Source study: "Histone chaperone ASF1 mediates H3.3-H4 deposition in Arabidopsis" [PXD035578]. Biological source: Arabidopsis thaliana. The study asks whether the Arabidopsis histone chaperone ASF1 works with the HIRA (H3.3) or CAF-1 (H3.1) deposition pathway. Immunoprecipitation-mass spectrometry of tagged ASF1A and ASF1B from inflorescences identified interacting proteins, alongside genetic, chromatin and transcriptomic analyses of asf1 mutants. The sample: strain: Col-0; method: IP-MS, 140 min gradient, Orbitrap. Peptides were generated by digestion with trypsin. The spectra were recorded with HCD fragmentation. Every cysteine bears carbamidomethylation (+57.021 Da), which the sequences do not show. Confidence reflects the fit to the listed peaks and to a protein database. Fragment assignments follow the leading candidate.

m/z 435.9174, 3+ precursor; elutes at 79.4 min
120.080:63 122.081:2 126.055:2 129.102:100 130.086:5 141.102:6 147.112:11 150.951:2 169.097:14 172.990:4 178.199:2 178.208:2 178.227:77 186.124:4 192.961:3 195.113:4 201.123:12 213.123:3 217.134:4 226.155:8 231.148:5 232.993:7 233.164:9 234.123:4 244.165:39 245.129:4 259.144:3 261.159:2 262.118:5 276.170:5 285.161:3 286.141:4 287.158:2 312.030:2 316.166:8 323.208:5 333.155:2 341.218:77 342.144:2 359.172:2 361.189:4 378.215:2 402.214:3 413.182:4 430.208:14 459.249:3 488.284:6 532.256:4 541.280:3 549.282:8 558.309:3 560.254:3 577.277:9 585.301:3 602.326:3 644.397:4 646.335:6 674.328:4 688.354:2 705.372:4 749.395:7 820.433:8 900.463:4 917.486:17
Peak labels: 147.112 is y1 +K | 244.165 is y2 +P | 341.218 is y3 +P | 488.284 is y4 +F | 602.326 is y5 +N | 749.395 is y6 +F | 820.433 is y7 +A | 917.486 is y8 +P | 459.249 is y8^2 | 261.159 is b2 +IF | 129.102 is y1-H2O | 130.086 is y1-NH3 | 226.155 is y2-H2O | 323.208 is y3-H2O | 585.301 is y5-NH3 | 900.463 is y8-NH3 | 186.124 is b3-H2O^2 | 233.164 is a2 | 141.102 is int. PA-CO | 169.097 is int. PA | 195.113 is int. PP | 217.134 is int. FP-CO | 234.123 is int. FN-CO | 245.129 is int. FP | 262.118 is int. FN | 276.170 is int. FK | 316.166 is int. PAF | 333.155 is int. AFN | 359.172 is int. NFP | 430.208 is int. PAFN | 577.277 is int. PAFNF | 674.328 is int. PAFNFP | 120.080 is Imm-F
Hits:
1. IFKPAFNFPPK (confidence 0.99)
Modified residues: none
Formula: C67H96N14O13
Intensity explained: 71%
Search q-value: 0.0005